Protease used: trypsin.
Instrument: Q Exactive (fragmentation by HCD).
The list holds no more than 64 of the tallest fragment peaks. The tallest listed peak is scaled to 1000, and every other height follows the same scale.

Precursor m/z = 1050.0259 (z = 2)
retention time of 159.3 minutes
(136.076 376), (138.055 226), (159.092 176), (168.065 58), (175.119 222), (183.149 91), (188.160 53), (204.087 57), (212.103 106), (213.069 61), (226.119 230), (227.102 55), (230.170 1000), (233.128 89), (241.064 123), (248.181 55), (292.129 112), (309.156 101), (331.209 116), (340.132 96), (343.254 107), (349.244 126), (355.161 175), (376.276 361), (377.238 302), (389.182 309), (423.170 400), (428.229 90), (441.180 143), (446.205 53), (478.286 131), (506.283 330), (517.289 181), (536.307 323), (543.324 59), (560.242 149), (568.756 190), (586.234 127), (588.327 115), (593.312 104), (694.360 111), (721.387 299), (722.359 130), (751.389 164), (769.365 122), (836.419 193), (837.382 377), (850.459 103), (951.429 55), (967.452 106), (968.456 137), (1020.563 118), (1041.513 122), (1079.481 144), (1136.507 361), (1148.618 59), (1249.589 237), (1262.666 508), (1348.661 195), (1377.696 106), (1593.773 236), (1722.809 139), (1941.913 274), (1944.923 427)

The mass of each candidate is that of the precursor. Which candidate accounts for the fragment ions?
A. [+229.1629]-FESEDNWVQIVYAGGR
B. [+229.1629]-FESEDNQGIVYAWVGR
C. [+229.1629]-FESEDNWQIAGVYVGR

Answer: B, [+229.1629]-FESEDNQGIVYAWVGR. The b and y ions that match come to 12 for A, 22 for B and 14 for C.

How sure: 0.99
Fragment ions: 175.119 = y1 | 331.209 = y3 | 517.289 = y4 | 588.327 = y5 | 751.389 = y6 | 850.459 = y7 | 1020.563 = y9 | 1148.618 = y10 | 1262.666 = y11 | 1377.696 = y12 | 1593.773 = y14 | 1722.809 = y15 | 377.238 = b1 | 506.283 = b2 | 593.312 = b3 | 722.359 = b4 | 837.382 = b5 | 951.429 = b6 | 1079.481 = b7 | 1136.507 = b8 | 1249.589 = b9 | 1348.661 = b10 | 349.244 = a1 | 478.286 = a2 | 694.360 = a4 | 1041.513 = prec-NH3++ | 136.076 = immonium Y | 159.092 = immonium W | 230.170 = cleaved tag